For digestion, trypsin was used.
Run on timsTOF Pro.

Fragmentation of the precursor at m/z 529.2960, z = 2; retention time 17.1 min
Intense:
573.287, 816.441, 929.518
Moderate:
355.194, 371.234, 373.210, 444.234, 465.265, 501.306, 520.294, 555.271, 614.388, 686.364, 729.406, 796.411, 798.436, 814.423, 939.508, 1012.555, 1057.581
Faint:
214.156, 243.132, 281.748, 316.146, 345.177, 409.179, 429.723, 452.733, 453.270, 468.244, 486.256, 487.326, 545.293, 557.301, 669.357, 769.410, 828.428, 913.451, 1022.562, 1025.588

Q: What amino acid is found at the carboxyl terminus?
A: Lysine, i.e. K.

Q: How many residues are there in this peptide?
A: 9 amino acid residues.

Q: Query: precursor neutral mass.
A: 1056.577 Da, i.e. (m/z − 1.00728) × 2.

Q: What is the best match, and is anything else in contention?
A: (cam)-ALSDIKEPK
Confidence: 0.85

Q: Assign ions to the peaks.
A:
- y3+, 373.210
- y4+, 501.306
- y5+, 614.388
- y6+, 729.406
- y7+, 816.441
- y8+, 929.518
- y8++, 465.265
- b5+, 557.301
- b7+, 814.423
- y3-H2O+, 355.194
- y7-H2O+, 798.436
- b7-H2O+, 796.411
- a2+, 214.156
- precursor-H2O++, 520.294
- precursor+, 1057.581
- int(LSD), 316.146
- int(DIKE), 486.256

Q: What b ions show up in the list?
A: b5 and b7.